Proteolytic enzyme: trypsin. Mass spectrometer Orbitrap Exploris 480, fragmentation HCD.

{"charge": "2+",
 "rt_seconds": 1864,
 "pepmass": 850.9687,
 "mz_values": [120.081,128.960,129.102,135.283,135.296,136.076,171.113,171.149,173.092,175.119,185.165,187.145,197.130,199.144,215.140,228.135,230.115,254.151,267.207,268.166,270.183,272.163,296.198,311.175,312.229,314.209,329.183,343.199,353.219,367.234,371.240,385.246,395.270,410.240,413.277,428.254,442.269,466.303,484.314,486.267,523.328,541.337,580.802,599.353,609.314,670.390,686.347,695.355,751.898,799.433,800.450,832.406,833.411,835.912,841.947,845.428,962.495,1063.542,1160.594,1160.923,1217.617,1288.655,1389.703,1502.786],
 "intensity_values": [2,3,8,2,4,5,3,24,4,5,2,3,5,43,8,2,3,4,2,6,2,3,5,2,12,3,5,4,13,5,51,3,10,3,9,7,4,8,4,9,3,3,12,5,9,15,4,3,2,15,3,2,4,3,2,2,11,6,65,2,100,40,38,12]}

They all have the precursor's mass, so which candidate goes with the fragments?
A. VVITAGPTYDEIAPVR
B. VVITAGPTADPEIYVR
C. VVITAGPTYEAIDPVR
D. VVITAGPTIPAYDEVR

C = VVITAGPTYEAIDPVR. Series b and y, matched ions: 20 for A, 17 for B, 22 for C and 17 for D.

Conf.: 0.99
Identified fragments: 1217.617: y11, 1160.594: y10, 371.240: y3, 199.144: b2, 1288.655: y12, 1389.703: y13, 171.149: a2, 799.433: y7, 670.390: y6, 580.802: y10++, 1502.786: y14, 312.229: b3, 962.495: y8, 395.270: b4-H2O, 413.277: b4, 486.267: y4, 609.314: y11++, 215.140: int. IT, 466.303: b5-H2O, 1063.542: y9, 175.119: y1, 136.076: imm(Y), 296.198: int. VIT-H2O, 599.353: y5, 197.130: int. PV, 484.314: b5, 343.199: int. ITAG, 686.347: y13-H2O++, 173.092: int. TA, 523.328: b6-H2O, 385.246: int. VITA, 187.145: int. IT-CO, 695.355: y13++, 314.209: int. VIT, 541.337: b6, 230.115: int. TAG, 751.898: y14++